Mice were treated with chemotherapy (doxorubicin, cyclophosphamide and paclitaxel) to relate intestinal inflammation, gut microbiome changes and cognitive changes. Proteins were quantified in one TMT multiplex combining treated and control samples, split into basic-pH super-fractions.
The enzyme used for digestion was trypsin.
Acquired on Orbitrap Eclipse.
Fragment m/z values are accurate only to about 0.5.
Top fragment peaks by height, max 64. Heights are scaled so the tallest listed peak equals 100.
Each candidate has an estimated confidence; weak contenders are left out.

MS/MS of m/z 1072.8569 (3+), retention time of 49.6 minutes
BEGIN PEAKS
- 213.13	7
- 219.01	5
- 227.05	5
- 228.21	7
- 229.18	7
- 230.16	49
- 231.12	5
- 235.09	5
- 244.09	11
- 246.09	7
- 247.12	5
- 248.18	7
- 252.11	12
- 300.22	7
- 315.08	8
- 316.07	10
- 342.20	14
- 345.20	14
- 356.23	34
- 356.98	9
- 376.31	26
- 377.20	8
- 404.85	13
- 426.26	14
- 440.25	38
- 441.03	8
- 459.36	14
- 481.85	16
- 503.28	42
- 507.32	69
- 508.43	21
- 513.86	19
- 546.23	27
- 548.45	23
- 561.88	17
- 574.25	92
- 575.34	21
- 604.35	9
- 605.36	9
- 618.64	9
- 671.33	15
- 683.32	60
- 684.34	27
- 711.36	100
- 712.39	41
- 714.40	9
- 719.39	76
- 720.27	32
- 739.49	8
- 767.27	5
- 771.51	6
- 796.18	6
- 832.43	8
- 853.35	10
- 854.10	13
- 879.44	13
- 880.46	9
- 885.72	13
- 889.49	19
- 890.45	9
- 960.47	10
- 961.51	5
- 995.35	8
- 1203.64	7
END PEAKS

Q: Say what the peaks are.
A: 252.11 is b3^2, 345.20 is b1, 356.23 is b5^2, 376.31 is y1, 377.20 is y1 iso1, 404.85 is b6^2, 440.25 is b7^2, 503.28 is b3, 507.32 is y2, 508.43 is y2 iso1, 513.86 is b8^2, 574.25 is b4, 575.34 is b4 iso1, 604.35 is y3-H2O, 605.36 is y3-NH3, 711.36 is b5, 712.39 is b5 iso1, 714.40 is b11^2, 719.39 is y4, 720.27 is y4 iso1, 771.51 is b12^2, 832.43 is y5, 879.44 is b7, 880.46 is b7 iso1, 885.72 is b14^2, 889.49 is y6, 890.45 is y6 iso1, 960.47 is y7, 961.51 is y7 iso1, 1203.64 is y9

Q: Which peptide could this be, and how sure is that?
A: (tmt)-DGTAHPAM(ox)C(cam)LQNLDMLNEAGLPDMK(tmt) (very strong)

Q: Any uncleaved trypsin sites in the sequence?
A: No missed sites.